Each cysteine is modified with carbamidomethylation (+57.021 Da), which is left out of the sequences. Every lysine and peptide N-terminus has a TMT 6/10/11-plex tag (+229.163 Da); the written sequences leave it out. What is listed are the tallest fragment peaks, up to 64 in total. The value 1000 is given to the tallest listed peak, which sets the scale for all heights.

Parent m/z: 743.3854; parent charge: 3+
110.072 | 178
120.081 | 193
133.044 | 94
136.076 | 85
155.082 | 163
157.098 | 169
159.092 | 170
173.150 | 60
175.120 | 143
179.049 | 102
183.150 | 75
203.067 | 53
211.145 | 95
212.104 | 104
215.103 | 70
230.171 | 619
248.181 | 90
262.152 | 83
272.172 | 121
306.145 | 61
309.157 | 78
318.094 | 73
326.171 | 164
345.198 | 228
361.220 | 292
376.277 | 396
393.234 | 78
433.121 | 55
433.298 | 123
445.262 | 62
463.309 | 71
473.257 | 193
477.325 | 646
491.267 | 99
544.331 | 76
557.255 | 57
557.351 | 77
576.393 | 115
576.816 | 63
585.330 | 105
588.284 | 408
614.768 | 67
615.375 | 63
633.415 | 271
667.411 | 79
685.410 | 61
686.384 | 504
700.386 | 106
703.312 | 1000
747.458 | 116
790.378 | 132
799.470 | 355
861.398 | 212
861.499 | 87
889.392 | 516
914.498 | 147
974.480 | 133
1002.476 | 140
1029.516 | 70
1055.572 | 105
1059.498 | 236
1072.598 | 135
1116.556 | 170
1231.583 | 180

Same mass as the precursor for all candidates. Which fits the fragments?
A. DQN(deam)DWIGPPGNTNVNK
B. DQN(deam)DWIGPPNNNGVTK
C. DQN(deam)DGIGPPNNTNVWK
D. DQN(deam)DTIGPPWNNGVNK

B
Count the b and y ions that match: 10 for A, 15 for B, 5 for C and 6 for D.

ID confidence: strong, 95%
Explained peaks:
m/z 703.312: b4
m/z 477.325: y2
m/z 230.171: cleaved tag
m/z 889.392: b5
m/z 588.284: b3
m/z 376.277: y1
m/z 633.415: y4
m/z 1059.498: b7
m/z 345.198: b1
m/z 861.398: a5
m/z 473.257: b2
m/z 159.092: imm W
m/z 157.098: int(GV)
m/z 155.082: int(GP)
m/z 1002.476: b6
m/z 1072.598: y8
m/z 974.480: a6
m/z 747.458: y5
m/z 576.393: y3
m/z 585.330: y9(2+)
m/z 1055.572: y8-NH3
m/z 212.104: int(PN)
m/z 861.499: y6
m/z 309.157: int(PPN)
m/z 576.816: y9-NH3(2+)
m/z 445.262: a2